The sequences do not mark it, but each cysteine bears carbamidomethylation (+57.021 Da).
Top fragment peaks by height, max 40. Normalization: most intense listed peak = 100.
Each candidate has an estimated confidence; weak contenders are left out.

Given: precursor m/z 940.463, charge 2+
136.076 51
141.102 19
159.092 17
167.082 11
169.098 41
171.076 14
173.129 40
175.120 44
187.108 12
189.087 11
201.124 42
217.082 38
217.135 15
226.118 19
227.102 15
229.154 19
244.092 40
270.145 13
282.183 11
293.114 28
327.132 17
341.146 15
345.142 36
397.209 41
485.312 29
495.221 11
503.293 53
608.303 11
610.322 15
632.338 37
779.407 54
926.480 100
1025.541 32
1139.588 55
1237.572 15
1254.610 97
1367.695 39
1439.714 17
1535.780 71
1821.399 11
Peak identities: 175.120 y1, 503.293 y4, 632.338 y5, 779.407 y6, 926.480 y7, 1025.541 y8, 1139.588 y9, 1254.610 y10, 1367.695 y11, 1535.780 y13, 244.092 b3, 345.142 b4, 1237.572 y10-NH3, 327.132 b4-H2O, 495.221 b6-H2O, 608.303 b7-H2O, 141.102 int PA-CO, 169.098 int PA, 173.129 int SL-CO, 189.087 int DT-CO, 201.124 int SL, 217.082 int DT, 270.145 int TPA, 282.183 int PAL, 397.209 int PALD, 610.322 int PALDNV
Possible identities:
#1 GADTPALDNVFFESLQR (99%)
Modified residues: none; Formula: C83H126N22O28; Monoisotopic mass: 1878.9112 Da; Share of listed intensity explained: 78%; Cleavages seen: 11 of 16; Organism: Homo sapiens; Measured neutral mass: 1878.911 Da; Order taken from the database: G1-D3, P5-A6, S14-Q16

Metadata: Sample from Homo sapiens. Sample conditions: material: colon mucosa biopsy (sigmoid); clinical group: ulcerative colitis (non-inflamed tissue); method: nanoLC C18, Q Exactive Plus, positive DDA, label-free. Fragmentation used: HCD.